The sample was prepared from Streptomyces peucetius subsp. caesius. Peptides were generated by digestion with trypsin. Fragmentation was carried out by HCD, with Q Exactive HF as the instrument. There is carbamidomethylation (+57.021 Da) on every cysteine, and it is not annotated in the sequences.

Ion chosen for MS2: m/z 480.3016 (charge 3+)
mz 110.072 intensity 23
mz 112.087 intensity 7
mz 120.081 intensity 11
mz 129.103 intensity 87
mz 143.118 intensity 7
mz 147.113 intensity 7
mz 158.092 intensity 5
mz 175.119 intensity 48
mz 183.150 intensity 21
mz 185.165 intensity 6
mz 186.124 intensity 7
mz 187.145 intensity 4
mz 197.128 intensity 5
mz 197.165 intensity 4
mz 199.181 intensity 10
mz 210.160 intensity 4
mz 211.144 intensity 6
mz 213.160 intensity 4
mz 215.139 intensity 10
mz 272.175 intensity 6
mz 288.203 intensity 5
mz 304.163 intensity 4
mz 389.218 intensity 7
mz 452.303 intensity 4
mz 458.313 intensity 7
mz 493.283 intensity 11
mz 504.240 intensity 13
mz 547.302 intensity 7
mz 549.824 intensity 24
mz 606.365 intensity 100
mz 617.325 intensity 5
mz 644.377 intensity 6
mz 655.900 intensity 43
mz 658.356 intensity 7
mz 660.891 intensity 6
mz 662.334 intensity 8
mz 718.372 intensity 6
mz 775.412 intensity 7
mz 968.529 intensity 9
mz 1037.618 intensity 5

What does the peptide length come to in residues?
Its length is 13 residues.

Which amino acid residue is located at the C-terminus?
R (arginine).

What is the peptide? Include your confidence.
KVLIANRGEIAVR
Estimated confidence: almost certain, 99%
Not ruled out: none found

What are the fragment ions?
[(606.37, "y11^2"), (175.12, "y1"), (655.90, "y12^2"), (549.82, "y10^2"), (493.28, "y9^2"), (968.53, "y9-NH3"), (458.31, "y4"), (112.09, "immonium R-NH3"), (644.38, "y6"), (185.17, "int(VL-CO)"), (211.14, "b2-NH3"), (158.09, "y1-NH3"), (210.16, "b2-H2O"), (213.16, "int(VL)")]

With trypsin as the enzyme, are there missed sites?
The number of missed sites is 2: after K1 and R7.

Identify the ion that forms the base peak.
The signal at m/z 606.365 corresponds to y11^2, namely the last 11 residues (LIANRGEIAVR), charge 2+.